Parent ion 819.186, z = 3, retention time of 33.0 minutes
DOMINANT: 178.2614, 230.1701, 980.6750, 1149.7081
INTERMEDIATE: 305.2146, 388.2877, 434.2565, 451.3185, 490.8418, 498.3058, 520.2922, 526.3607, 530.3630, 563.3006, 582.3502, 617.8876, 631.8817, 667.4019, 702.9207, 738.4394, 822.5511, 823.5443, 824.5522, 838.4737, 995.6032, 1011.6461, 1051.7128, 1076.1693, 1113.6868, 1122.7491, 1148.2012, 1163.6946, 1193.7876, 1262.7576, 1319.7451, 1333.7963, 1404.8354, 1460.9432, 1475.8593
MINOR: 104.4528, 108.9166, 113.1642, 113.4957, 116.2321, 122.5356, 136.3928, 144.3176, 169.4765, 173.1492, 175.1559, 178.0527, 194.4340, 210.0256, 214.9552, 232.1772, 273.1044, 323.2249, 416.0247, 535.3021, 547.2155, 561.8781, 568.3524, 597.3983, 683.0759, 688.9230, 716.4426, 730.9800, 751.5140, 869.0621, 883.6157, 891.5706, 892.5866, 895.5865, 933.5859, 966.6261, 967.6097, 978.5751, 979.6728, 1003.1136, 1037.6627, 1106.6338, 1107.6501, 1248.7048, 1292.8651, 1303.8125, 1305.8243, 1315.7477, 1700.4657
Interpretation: [TMTpro]-EEK[TMTpro]PAVAAAPK[TMTpro]K[TMTpro]
Confidence in the match: firm, 99%
Other possibilities: none
Modified residues: a TMTpro tag on the N-terminus, a TMTpro tag on K3, a TMTpro tag on K11 and a TMTpro tag on K12
Calculated monoisotopic mass: 2454.5316 Da
Share of listed intensity explained: 53%
Protein: Alpha-crystallin B chain (Cryab, P23927)
Protein positions: 164-175
Taxon: Mus musculus
Measured neutral mass: 2454.536 Da
Residues the ladder does not order: P4-A5
Fragment assignments: 451.3185 y1 +K[TMTpro] | 883.6157 y2 +K[TMTpro] | 980.6750 y3 +P | 490.8418 y3^2+ | 1051.7128 y4 +A | 526.3607 y4^2+ | 1122.7491 y5 +A | 561.8781 y5^2+ | 1193.7876 y6 +A | 597.3983 y6^2+ | 1292.8651 y7 +V | 1460.9432 y9 +PA | 730.9800 y9^2+ | 1011.6461 y11^2+ +EK[TMTpro] | 434.2565 b1 +[TMTpro]-E | 563.3006 b2 +E | 995.6032 b3 +K[TMTpro] | 498.3058 b3^2+ | 1163.6946 b5 +PA | 582.3502 b5^2+ | 1262.7576 b6 +V | 631.8817 b6^2+ | 1333.7963 b7 +A | 667.4019 b7^2+ | 1404.8354 b8 +A | 702.9207 b8^2+ | 1475.8593 b9 +A | 738.4394 b9^2+ | 1003.1136 b11^2+ +PK[TMTpro] | 978.5751 b3-NH3 | 535.3021 a2 | 967.6097 a3 | 530.3630 internal K[TMTpro]P | 305.2146 intact tag

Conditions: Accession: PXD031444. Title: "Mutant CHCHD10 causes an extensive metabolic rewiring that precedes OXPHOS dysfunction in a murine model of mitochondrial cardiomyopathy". The sample material stems from Mus musculus. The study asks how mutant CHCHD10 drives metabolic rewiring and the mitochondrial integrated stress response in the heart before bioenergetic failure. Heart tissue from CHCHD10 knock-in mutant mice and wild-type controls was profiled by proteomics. Proteins were cut into peptides with trypsin. Fragment spectra were generated by HCD and measured on Orbitrap Fusion Lumos.